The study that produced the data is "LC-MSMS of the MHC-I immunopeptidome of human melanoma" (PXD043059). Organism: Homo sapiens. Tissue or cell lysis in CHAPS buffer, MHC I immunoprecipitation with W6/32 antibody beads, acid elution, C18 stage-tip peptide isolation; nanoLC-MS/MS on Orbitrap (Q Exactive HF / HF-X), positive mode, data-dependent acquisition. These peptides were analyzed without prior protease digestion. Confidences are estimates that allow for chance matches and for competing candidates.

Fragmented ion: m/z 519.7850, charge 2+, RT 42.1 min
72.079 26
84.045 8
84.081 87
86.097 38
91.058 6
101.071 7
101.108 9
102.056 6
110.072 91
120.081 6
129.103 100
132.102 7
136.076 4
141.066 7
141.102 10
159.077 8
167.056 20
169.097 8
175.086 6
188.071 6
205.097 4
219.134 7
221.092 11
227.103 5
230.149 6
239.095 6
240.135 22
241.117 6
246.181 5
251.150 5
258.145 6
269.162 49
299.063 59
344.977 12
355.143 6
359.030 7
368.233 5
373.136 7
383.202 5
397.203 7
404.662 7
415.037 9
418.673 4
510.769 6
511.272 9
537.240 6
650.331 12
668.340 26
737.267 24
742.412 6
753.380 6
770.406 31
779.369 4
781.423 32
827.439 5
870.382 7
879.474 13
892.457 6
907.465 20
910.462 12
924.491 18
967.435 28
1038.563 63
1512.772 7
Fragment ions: 132.102 -> y1 +I | 269.162 -> y2 +H | 368.233 -> y3 +V | 668.340 -> y6 +GEN | 781.423 -> y7 +I | 910.462 -> y8 +E | 258.145 -> b2 +KE | 770.406 -> b7 | 907.465 -> b8 +H | 251.150 -> y2-H2O | 650.331 -> y6-H2O | 892.457 -> y8-H2O | 240.135 -> b2-H2O | 241.117 -> b2-NH3 | 753.380 -> b7-NH3 | 101.108 -> a1 | 230.149 -> a2 | 742.412 -> a7 | 879.474 -> a8 | 511.272 -> prec-NH3^2 | 1038.563 -> prec | 72.079 -> immonium V | 84.045 -> immonium E-H2O | 84.081 -> immonium K-NH3 | 86.097 -> immonium L/I | 102.056 -> immonium E | 110.072 -> immonium H
Best match: KEIGENVHI (0.99)
Theoretical neutral mass: 1037.5506 Da; Protein's organism: Homo sapiens; Residues the ladder does not order: G4-N6